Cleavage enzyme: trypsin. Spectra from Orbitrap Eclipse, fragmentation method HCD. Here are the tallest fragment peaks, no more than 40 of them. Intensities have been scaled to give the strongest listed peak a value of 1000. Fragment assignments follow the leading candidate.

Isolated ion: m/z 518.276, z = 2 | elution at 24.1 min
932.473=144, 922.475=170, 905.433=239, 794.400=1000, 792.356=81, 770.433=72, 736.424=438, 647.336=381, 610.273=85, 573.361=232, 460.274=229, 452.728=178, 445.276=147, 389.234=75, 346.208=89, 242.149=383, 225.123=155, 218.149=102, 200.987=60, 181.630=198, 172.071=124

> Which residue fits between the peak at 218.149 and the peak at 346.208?
The gap amounts to 128.059; the matching residue is glutamine (Q) at residue mass 128.059.

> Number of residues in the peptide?
9 residues.

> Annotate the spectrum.
y2 (218.149); y3 (346.208); y4 (445.276); y6 (647.336); y7 (794.400); b2 (242.149); y8-NH3 (905.433); y8-H2O++ (452.728); b2-NH3 (225.123)

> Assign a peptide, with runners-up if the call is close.
LQFSDVQAK, 0.99

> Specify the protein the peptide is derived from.
Protein GVP36 (GVP36, P40531), residues 165 to 173.

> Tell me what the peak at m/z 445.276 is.
m/z 445.276 is due to y4, that is, the last 4 residues (VQAK), charge 1+.

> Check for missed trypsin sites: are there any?
None were missed.